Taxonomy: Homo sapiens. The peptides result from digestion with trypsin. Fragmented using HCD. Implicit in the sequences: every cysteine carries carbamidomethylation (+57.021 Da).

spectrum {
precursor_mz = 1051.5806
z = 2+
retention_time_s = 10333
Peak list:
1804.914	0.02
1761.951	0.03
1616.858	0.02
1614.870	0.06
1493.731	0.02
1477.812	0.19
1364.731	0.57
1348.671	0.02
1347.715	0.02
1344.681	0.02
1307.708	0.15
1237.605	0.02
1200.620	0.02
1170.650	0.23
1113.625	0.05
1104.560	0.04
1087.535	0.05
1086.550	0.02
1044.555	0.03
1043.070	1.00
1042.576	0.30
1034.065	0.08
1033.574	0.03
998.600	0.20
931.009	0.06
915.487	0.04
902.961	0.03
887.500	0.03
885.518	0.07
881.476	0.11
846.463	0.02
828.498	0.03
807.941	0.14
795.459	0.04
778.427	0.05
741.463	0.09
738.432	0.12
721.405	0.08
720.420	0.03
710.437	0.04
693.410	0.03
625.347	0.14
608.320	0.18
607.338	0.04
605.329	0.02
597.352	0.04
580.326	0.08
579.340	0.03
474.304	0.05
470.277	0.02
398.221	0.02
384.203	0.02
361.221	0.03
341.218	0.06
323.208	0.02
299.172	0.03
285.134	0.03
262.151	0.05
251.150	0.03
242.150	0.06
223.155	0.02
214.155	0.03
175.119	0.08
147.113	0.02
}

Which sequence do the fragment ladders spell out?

The 2+ precursor at m/z 1051.5806 corresponds to a neutral mass of 2101.147 Da.

The y ladder begins at 19.018 (water plus a proton) and is read from the C-terminus:
y1 175.119: +156.101 = R
y2 262.151: +87.032 = S
y3 361.221: +99.070 = V
y4 474.304: +113.083 = L/I
y? 741.463: +267.159 = an unread stretch
y? 828.498: +87.035 = S
y? 885.518: +57.020 = G
y? 998.600: +113.082 = L/I
y? 1113.625: +115.025 = D
y? 1170.650: +57.025 = G
y? 1307.708: +137.058 = H
y? 1364.731: +57.023 = G
y? 1477.812: +113.081 = L/I
y? 1614.870: +137.058 = H
y? 1761.951: +147.081 = F
Taking the last y ion from MH+ leaves 340.20 = an unread stretch

Take a proton (1.007) as the start and read the b series from the N-terminus:
b2 242.150: +241.143 = a gap consistent with L/I + Q
b3 341.218: +99.068 = V
b5 625.347: +284.129 = a gap consistent with F + H
b6 738.432: +113.085 = L/I
b7 795.459: +57.027 = G
b? 1104.560: +309.101 = an unread stretch

That gives [241.143 Da]VFHLGHGDLGS[267.159 Da]LVSR; these steps do not settle the rest. Mass does not tell L from I, so L stands for either.

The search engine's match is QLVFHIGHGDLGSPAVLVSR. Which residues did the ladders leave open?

QL weighs 241.143, for the gap of 241.143.
PAV weighs 267.158, for the gap of 267.159.
Whole peptide: calculated 2101.143 Da, measured 2101.147.

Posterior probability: 0.99
Fragment assignments:
- 175.12: y1
- 214.16: a2
- 223.16: HI-CO internal
- 242.15: b2
- 251.15: HI internal
- 262.15: y2
- 285.13: FH internal
- 323.21: b3-H2O
- 341.22: b3
- 361.22: y3
- 384.20: VFH internal
- 398.22: FHI internal
- 470.28: b4-H2O
- 474.30: y4
- 597.35: a5
- 607.34: b5-H2O
- 608.32: b5-NH3
- 625.35: b5
- 710.44: a6
- 720.42: b6-H2O
- 721.41: b6-NH3
- 738.43: b6
- 741.46: y7
- 778.43: b7-NH3
- 795.46: b7
- 807.94: y16 2+
- 828.50: y8
- 881.48: y17 2+
- 885.52: y9
- 915.49: b8-NH3
- 931.01: y18 2+
- 998.60: y10
- 1042.58: precursor-H2O 2+
- 1043.07: precursor-NH3 2+
- 1086.55: b10-H2O
- 1087.54: b10-NH3
- 1104.56: b10
- 1113.63: y11
- 1170.65: y12
- 1200.62: b11-NH3
- 1307.71: y13
- 1344.68: b13-NH3
- 1347.72: y14-NH3
- 1364.73: y14
- 1477.81: y15
- 1614.87: y16
- 1761.95: y17